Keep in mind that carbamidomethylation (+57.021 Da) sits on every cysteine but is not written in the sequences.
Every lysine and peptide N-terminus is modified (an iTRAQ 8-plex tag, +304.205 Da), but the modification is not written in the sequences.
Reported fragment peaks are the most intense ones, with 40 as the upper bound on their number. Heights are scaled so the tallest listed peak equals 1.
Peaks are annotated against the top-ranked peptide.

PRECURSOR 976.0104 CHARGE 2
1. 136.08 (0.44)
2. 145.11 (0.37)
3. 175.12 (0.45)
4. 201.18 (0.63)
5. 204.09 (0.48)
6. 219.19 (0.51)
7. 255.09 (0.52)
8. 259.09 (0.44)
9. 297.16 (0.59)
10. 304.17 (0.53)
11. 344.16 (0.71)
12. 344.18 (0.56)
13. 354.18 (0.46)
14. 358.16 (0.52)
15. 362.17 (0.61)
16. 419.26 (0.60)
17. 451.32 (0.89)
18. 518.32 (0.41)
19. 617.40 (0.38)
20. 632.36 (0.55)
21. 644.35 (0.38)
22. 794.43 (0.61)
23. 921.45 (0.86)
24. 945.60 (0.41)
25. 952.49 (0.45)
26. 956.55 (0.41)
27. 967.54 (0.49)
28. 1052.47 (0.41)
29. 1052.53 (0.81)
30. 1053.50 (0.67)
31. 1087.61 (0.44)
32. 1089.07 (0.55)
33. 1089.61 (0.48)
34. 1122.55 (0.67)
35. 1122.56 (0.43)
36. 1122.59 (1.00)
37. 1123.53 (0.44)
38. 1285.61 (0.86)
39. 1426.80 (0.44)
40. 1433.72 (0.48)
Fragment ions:
  175.12 y1 +R
  632.36 y5
  1433.72 y12
  419.26 b1 +N
  518.32 b2 +V
  617.40 b3 +V
Top hit: NVVENMVNDVMLNR - 0.90
Modified residues: only the fixed ones
Formula: C74[13C]7H139N24[15N]O26S2
Error: +4.8 ppm
Matched intensity: 13%
Backbone bonds with an ion: 5 of 13
Protein: Glycosyltransferase (Ahy_Scaffold1g107491, A0A444WW45)
Residues: 421-434
Taxon: Arachis hypogaea

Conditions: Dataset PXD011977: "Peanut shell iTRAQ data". The analysed material came from Arachis hypogaea. Recorded for this sample: run type: fraction series; material: shell; extract: high-pH reversed-phase peptide fraction; itraq channels: mixed treatment conditions. The digesting enzyme was trypsin. Spectra from TripleTOF 5600.